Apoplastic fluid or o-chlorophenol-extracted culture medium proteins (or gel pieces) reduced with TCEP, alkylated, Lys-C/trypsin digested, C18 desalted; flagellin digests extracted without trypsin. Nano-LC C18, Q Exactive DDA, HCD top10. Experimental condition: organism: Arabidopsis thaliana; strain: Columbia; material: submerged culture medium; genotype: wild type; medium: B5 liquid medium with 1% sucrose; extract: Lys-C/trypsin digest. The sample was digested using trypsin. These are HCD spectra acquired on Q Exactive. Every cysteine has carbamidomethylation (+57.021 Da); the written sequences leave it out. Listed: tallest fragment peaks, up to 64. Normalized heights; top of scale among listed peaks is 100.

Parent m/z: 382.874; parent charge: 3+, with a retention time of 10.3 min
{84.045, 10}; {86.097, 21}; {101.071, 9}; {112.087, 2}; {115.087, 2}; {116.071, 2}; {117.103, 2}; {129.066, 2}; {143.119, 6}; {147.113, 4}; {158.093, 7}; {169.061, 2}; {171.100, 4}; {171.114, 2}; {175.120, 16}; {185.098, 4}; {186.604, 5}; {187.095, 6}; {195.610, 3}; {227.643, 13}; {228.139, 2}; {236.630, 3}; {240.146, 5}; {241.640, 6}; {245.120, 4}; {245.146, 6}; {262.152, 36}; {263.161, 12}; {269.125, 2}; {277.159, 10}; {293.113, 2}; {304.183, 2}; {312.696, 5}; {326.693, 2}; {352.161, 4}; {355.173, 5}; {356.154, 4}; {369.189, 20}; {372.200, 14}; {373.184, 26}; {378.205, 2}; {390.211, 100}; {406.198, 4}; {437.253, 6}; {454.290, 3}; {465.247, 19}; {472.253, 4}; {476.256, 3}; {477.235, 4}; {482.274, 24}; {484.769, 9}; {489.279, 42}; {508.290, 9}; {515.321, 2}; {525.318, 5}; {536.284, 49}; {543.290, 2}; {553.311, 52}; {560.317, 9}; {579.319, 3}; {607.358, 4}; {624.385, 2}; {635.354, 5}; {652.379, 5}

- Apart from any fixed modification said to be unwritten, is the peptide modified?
  Yes, this peptide has oxidation on M4.

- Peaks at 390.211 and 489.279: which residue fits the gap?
  The interval measures 99.068 and matches valine (V), residue mass 99.068.

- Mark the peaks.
  175.120 y1 +R | 390.211 y3 +TN | 195.610 y3++ | 489.279 y4 +V | 245.146 y4++ | 560.317 y5 +A | 171.100 b3++ +RPS | 158.093 y1-NH3 | 372.200 y3-H2O | 373.184 y3-NH3 | 186.604 y3-H2O++ | 187.095 y3-NH3++ | 472.253 y4-NH3 | 236.630 y4-NH3++ | 543.290 y5-NH3 | 112.087 immonium R-NH3

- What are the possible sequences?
    RPSM[+15.9949]VAVTNR, probability 95%

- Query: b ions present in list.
  b3.

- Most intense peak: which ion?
  That's y3 at m/z 390.211, in other words the last 3 residues (TNR), charge 1+.

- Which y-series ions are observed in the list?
  y1, y3, y4 and y5.

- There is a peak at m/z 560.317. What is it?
  m/z 560.317 is assigned as y5, that is, the last 5 residues (AVTNR), charge 1+.